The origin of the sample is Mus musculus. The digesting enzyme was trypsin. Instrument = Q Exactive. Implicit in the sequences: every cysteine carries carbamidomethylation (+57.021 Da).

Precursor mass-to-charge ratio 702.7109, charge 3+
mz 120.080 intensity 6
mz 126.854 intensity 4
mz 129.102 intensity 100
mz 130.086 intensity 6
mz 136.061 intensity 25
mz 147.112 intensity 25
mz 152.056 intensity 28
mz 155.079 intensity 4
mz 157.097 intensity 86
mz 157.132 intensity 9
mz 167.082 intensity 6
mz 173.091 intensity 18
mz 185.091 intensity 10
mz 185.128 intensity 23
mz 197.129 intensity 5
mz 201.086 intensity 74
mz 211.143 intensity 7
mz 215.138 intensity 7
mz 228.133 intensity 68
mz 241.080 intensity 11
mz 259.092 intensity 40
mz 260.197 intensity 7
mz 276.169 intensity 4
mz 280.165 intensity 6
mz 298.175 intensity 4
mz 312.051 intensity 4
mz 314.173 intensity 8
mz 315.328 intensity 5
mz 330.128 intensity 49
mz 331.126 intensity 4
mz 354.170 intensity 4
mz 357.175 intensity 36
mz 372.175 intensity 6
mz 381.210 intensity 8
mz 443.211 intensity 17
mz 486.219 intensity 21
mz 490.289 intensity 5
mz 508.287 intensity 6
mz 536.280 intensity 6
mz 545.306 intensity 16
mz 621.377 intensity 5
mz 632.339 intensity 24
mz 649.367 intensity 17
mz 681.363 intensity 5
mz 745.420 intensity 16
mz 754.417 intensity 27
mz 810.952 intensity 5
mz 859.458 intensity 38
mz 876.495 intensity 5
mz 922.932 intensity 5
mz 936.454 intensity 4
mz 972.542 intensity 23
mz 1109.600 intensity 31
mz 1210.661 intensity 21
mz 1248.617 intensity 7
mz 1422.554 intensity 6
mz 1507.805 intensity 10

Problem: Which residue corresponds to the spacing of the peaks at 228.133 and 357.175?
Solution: A gap of 129.042 fits glutamate (E), residue mass 129.043.

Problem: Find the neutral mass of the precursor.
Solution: 2105.111 Da. Working: subtract the proton mass 1.00728 from the m/z, then multiply by 3.

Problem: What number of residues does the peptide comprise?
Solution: 19 residues in total.

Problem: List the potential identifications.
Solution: [+43.0058]-LAEELPSLTHLNLSGNNLK (0.90)

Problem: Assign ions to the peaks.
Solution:
ion	m/z
y1	147.112
y2	260.197
y5	545.306
y6	632.339
y7	745.420
y8	859.458
y9	972.542
y10	1109.600
y11	1210.661
y14	1507.805
y14^2	754.417
y15^2	810.952
b1	157.097
b2	228.133
b3	357.175
b4	486.219
b12^2	681.363
y1-17	130.086
a1	129.102
int PS-18	167.082
int AE-28	173.091
int PS	185.091
int LT-18	197.129
int AE	201.086
int LP	211.143
int LT	215.138
int EE-18	241.080
int EE	259.092
int LPS-18	280.165
int LPS	298.175
int AEE	330.128
int EEL	372.175
int AEEL	443.211
int PSLTH	536.280
int PSLTHL	649.367

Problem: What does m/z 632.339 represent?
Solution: The identity of the m/z 632.339 peak is y6: the last 6 residues (SGNNLK), charge 1+.

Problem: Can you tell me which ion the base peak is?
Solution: m/z 129.102 corresponds to a1, i.e. the first residue (L), charge 1+, minus CO.

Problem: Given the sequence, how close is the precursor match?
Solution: The error is -0.4 ppm relative to the theoretical m/z of 702.7112.